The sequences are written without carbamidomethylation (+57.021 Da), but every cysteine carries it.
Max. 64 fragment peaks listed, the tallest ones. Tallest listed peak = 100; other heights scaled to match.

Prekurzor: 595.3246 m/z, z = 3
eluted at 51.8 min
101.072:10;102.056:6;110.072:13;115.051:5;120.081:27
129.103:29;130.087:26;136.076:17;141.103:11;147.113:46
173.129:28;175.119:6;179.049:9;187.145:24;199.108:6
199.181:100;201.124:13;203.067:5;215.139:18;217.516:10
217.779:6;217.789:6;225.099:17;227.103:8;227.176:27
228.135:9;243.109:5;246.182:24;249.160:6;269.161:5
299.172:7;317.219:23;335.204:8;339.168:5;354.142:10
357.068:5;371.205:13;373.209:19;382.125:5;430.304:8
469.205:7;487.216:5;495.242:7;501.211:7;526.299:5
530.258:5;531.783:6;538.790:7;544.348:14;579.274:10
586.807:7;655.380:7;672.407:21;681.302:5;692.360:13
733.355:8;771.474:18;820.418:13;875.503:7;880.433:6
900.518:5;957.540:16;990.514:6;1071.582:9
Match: LLEDK(gg)NGEVQNLAVK
Match probability: 0.99
Formula: C76H130N22O27 | Calculated monoisotopic mass: 1782.9476 Da | Precursor mass error: +2.5 ppm | Share of listed intensity explained: 50% | Measured neutral mass: 1782.952 Da | Order taken from the database: E3-K5
Fragment assignments: a2 199.181 | y1 147.113 | y1-H2O 129.103 | b2 227.176 | y1-NH3 130.087 | y2 246.182 | y3 317.219 | y6 672.407 | y7 771.474 | y9 957.540 | y5 544.348 | immonium Q 101.072 | y10 1071.582 | internal VQ 228.135 | y4 430.304 | y6-NH3 655.380 | internal EDK(gg)-H2O 469.205 | internal NLA 299.172 | immonium E 102.056 | internal EDK(gg) 487.216 | internal QN 243.109 | y8 900.518

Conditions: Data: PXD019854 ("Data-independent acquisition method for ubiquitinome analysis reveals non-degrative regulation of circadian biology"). The sample under study is from Homo sapiens. Sample conditions: strain: U2OS; material: cells; treatment: MG132 (proteasome inhibitor); dose: 10 µM; time: 4 h; medium: DMEM with 10% fetal bovine serum; extract: diGly (K-ε-GG) antibody enrichment; fraction: pool P2. The enzyme used for digestion was trypsin. Mass spectrometer Q Exactive, fragmentation HCD.